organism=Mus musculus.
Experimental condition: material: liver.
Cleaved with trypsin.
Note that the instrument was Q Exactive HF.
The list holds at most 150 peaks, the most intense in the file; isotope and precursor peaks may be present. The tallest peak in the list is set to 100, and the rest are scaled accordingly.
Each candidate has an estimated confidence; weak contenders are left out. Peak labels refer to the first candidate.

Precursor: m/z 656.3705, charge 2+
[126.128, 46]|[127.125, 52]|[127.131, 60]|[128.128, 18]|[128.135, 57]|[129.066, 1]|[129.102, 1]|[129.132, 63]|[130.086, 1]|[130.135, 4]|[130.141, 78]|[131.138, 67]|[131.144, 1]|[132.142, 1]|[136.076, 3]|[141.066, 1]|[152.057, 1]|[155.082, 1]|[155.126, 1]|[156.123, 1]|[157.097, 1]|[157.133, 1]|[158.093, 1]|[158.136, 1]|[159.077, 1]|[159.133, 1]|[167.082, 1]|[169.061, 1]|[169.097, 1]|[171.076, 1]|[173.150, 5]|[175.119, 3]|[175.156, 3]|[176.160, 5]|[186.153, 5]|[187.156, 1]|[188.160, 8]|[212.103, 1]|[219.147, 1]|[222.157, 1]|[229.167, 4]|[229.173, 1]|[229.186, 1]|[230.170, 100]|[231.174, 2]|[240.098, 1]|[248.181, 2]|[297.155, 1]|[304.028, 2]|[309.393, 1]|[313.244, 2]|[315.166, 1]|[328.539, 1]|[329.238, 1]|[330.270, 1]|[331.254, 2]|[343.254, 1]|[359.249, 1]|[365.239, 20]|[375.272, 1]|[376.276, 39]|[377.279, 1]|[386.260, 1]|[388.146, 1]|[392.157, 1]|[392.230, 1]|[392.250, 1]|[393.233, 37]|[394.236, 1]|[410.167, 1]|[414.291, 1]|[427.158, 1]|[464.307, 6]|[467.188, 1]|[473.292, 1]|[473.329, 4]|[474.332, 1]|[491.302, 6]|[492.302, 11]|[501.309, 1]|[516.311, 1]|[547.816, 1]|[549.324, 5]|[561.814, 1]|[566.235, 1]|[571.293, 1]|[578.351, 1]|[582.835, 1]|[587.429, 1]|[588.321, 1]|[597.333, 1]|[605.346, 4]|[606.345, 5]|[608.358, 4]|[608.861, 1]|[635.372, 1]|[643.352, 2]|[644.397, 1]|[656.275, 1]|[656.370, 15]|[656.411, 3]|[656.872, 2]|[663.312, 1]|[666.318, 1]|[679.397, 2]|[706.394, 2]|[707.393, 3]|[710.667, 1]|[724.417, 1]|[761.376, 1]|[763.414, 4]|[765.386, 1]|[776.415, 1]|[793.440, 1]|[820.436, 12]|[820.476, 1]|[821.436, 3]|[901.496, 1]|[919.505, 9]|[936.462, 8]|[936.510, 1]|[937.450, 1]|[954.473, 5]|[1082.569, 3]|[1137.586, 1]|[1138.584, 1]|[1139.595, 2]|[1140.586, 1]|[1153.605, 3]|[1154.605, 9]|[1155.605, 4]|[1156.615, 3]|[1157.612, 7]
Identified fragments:
  376.276 y1 +K[+229.1629]
  491.302 y2 +D
  605.346 y3 +N
  706.394 y4 +T
  763.414 y5 +G
  820.436 y6 +G
  919.505 y7 +V
  393.233 b1 +[+229.1629]-Y
  492.302 b2 +V
  549.324 b3 +G
  606.345 b4 +G
  707.393 b5 +T
  936.462 b7 +ND
  359.249 y1-NH3
  473.292 y2-H2O
  588.321 y3-NH3
  901.496 y7-H2O
  365.239 a1
  464.307 a2
  578.351 a4
  679.397 a5
  656.370 precursor^2+
  129.102 internal-VG-CO
  141.066 internal-GT-H2O
  157.097 internal-VG
  159.077 internal-GT
  315.166 internal-VGGT
  388.146 internal-GTND
  136.076 imm. Y
  230.170 intact tag
  126.128 reporter
  127.125 reporter
  127.131 reporter
  128.128 reporter
  128.135 reporter
  129.132 reporter
  130.135 reporter
  130.141 reporter
  131.138 reporter
  131.144 reporter
  132.142 reporter isotope
  231.174 intact tag isotope
  377.279 y1 isotope
  394.236 b1 isotope
  656.872 precursor^2+ isotope
  821.436 y6 isotope
Best candidate: [+229.1629]-YVGGTNDK[+229.1629] - 0.99
Mods: a TMT 6/10/11-plex tag on the N-terminus and a TMT 6/10/11-plex tag on K8
Chemical formula: C52[13C]8H96N12[15N]2O18
Precursor error: +2.2 ppm
Share of listed intensity explained: 85%